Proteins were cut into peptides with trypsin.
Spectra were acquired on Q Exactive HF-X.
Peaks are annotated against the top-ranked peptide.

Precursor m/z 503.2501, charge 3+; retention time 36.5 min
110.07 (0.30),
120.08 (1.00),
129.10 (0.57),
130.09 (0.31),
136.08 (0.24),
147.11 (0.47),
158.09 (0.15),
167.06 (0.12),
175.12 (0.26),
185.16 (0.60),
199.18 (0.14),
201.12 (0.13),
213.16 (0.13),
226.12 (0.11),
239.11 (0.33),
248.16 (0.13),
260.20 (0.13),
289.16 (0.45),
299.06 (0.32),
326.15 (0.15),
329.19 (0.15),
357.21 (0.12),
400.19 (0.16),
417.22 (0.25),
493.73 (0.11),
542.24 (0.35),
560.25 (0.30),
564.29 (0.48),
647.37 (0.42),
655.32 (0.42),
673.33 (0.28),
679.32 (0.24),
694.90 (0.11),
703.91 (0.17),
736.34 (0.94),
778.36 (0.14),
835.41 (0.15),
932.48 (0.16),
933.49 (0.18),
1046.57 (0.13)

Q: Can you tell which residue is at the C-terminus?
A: R (arginine).

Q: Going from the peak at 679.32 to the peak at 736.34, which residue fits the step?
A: Subtraction gives 57.02, which matches the residue mass of glycine (G) (57.02).

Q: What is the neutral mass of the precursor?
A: 1506.728 Da, from (m/z − 1.00728) × 3.

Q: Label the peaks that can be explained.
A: {"y(1) +R": 175.12, "y(3) +GG": 289.16, "y(4) +Q": 417.22, "y(5) +F": 564.29, "y(6) +D": 679.32, "y(7) +G": 736.34, "y(8) +V": 835.41, "b(2) +TH": 239.11, "b(3) +S": 326.15, "b(5) +FS": 560.25, "b(6) +I": 673.33, "y(1)-NH3": 158.09, "y(4)-NH3": 400.19, "b(5)-H2O": 542.24, "b(6)-H2O": 655.32, "internal IV-CO": 185.16, "internal SI": 201.12, "internal IV": 213.16, "internal SIVG": 357.21, "imm H": 110.07, "imm F": 120.08}

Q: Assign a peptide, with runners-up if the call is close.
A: THSFSIVGDFQGGR
Certainty: 99%

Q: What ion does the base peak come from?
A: m/z 120.08: imm F, the immonium ion of phenylalanine.

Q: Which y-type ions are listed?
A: y1, y3, y4, y5, y6, y7 and y8.

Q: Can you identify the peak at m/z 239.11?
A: At m/z 239.11: b(2), corresponding to the first 2 residues (TH), charge 1+.